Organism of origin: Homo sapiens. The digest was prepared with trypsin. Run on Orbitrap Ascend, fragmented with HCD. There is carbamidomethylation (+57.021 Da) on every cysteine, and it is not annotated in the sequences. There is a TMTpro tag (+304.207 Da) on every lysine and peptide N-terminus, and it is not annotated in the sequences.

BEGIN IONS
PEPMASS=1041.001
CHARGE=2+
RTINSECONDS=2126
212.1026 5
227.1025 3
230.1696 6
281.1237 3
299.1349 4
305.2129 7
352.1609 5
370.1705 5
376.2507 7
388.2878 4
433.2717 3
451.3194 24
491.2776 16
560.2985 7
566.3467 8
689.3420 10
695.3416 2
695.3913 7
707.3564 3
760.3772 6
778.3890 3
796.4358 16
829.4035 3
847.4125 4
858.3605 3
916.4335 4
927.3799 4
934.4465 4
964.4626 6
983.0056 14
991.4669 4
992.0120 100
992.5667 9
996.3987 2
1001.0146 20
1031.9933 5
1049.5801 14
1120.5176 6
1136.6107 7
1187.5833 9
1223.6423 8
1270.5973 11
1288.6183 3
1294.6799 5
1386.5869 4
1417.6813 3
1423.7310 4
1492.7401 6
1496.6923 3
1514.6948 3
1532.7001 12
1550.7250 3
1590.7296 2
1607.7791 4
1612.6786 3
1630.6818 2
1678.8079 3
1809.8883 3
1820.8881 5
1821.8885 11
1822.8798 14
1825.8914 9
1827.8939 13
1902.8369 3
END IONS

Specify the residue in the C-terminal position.
K, lysine.

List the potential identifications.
{"ADS[Phospho]EASSGPVTEDK": 0.99}

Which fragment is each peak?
[(992.0120, "prec-H3PO4^2"), (451.3194, "y1"), (491.2776, "b2"), (796.4358, "y4"), (1049.5801, "y7"), (1532.7001, "b13-H3PO4"), (689.3420, "b4-H3PO4"), (992.5667, "y6"), (1187.5833, "b10-H3PO4"), (1223.6423, "y9"), (566.3467, "y2"), (376.2507, "b1"), (560.2985, "b3-H3PO4"), (695.3913, "y3"), (1136.6107, "y8"), (305.2129, "whole tag"), (760.3772, "b5-H3PO4"), (1492.7401, "y12-H3PO4"), (1031.9933, "prec-H2O^2"), (1294.6799, "y10"), (934.4465, "b7-H3PO4"), (847.4125, "b6-H3PO4"), (927.3799, "b6-H2O"), (1423.7310, "y11"), (1607.7791, "y13-H3PO4"), (991.4669, "b8-H3PO4"), (858.3605, "b5"), (1612.6786, "b13-H2O"), (1417.6813, "b12-H3PO4"), (1590.7296, "y12"), (1630.6818, "b13")]

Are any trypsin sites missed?
The peptide contains none.

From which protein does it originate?
SLIT-ROBO Rho GTPase-activating protein 1 (SRGAP1, Q7Z6B7), residues 814 to 827.

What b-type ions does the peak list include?
b1, b2, b5 and b13.

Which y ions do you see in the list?
y1, y2, y3, y4, y6, y7, y8, y9, y10, y11 and y12.